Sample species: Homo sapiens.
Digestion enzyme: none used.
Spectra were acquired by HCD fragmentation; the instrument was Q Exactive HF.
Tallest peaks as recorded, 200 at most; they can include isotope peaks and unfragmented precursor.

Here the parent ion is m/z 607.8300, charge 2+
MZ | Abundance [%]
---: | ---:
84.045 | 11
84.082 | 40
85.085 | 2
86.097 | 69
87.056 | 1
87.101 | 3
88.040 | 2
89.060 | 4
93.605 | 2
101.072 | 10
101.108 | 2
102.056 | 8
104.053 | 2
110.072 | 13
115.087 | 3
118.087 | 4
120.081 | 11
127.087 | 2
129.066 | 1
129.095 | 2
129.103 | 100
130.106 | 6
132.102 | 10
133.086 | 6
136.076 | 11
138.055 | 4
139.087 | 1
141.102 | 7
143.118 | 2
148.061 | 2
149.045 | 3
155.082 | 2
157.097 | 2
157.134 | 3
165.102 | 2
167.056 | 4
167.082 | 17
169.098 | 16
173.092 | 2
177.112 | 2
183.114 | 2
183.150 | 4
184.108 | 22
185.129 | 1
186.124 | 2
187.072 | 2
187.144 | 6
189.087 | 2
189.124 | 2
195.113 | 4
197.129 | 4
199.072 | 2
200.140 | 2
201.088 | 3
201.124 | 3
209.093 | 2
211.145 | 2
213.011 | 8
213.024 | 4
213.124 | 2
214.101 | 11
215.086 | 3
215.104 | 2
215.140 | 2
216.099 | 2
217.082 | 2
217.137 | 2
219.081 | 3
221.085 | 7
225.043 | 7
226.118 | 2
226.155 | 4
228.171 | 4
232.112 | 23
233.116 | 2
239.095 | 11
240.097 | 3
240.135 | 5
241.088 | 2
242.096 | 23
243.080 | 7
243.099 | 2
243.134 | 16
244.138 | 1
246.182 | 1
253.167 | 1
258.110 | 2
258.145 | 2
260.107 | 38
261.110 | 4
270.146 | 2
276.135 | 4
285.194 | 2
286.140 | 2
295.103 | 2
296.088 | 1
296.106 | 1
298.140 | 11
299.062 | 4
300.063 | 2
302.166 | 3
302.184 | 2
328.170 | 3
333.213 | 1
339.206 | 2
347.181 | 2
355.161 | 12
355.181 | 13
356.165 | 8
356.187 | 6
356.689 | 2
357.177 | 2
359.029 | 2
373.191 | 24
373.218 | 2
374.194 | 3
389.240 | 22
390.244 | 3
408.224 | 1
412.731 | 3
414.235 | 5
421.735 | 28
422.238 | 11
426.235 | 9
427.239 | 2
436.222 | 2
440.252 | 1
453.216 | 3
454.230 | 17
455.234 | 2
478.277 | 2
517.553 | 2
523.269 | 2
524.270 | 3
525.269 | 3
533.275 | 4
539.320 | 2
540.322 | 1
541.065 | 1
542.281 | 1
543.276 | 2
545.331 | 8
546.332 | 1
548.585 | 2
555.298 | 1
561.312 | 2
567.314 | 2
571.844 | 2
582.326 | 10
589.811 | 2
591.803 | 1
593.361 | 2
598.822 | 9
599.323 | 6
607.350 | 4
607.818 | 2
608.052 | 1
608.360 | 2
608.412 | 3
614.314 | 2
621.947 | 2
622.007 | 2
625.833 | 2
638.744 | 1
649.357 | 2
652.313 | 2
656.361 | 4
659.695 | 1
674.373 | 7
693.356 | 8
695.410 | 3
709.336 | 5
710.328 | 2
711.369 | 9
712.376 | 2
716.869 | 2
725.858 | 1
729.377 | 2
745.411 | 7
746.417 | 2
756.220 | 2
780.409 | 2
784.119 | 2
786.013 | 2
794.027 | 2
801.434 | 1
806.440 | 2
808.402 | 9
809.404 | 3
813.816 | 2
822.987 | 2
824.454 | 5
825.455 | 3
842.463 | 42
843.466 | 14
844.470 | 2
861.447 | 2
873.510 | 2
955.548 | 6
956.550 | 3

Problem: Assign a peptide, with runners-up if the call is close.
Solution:
1. QMLPAEGVKEL 99%

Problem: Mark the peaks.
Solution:
E-H2O immonium 84.045
K-NH3 immonium 84.082
K-NH3 immonium M+1 85.085
L/I immonium 86.097
L/I immonium M+1 87.101
a1 101.072
K immonium 101.108
E immonium 102.056
M immonium 104.053
internal-GV-CO 129.103
internal-GV-CO M+1 130.106
y1 132.102
internal-PA-CO 141.102
internal-GV 157.097
internal-PA 169.098
internal-AE-CO 173.092
internal-LP-CO 183.150
internal-EG 187.072
internal-AE 201.088
internal-LP 211.145
internal-VK 228.171
a2 232.112
a2 M+1 233.116
internal-AEG-H2O 240.097
internal-KE-H2O 240.135
b2-H2O 242.096
b2-NH3 243.080
b2-H2O M+1 243.099
y2-H2O 243.134
y2-H2O M+1 244.138
internal-AEG 258.110
internal-KE 258.145
b2 260.107
b2 M+1 261.110
internal-GVK 285.194
internal-EGV 286.140
internal-PAE 298.140
internal-PAEG 355.161
b3-H2O 355.181
b3-H2O M+1 356.187
internal-AEGV 357.177
b3 373.191
b3 M+1 374.194
y3 389.240
y3 M+1 390.244
y8-H2O 2+ 412.731
internal-EGVK 414.235
y8 2+ 421.735
y8 2+ M+1 422.238
b4-NH3 453.216
internal-PAEGV 454.230
internal-PAEGV M+1 455.234
y9 2+ 478.277
b5-H2O 523.269
b10-H2O 2+ 533.275
b10 2+ 542.281
y5 545.331
y5 M+1 546.332
internal-PAEGVK 582.326
parent-H2O 2+ 598.822
parent-H2O 2+ M+1 599.323
b6-H2O 652.313
y6-H2O 656.361
y6 674.373
b7-H2O 709.336
y7 745.411
y7 M+1 746.417
b8-H2O 808.402
b8-H2O M+1 809.404
y8-H2O 824.454
y8-H2O M+1 825.455
y8 842.463
y8 M+1 843.466
y8 M+2 844.470
y9 955.548
y9 M+1 956.550

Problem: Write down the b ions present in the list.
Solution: b2, b3 and b10.

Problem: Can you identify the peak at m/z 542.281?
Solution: Identity of m/z 542.281: b10 2+ - the first 10 residues (QMLPAEGVKE), charge 2+.

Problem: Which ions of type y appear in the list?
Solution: y1, y3, y5, y6, y7, y8 and y9.